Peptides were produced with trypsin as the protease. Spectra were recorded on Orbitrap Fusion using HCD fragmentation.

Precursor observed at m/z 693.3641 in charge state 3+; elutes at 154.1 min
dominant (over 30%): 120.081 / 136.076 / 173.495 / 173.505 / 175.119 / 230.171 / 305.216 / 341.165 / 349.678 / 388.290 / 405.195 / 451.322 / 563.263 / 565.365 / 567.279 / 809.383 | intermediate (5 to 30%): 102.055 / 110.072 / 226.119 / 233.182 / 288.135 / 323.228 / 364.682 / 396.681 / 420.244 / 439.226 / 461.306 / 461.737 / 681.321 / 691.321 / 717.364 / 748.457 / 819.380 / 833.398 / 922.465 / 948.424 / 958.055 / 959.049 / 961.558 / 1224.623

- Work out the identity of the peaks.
  - 102.055: imm. E
- 136.076: imm. Y
- 305.216: cleaved tag
- 420.244: b1
- 451.322: y1
- 565.365: y2
- 567.279: b2
- 681.321: b3
- 809.383: b4
- 922.465: b5

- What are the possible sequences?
  #1 [TMTpro]-DM[Oxidation]NQILDAYENK[TMTpro] (99%)

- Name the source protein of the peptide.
  Tryptophan--tRNA ligase, cytoplasmic (Wars1, P32921), residues 146 to 157.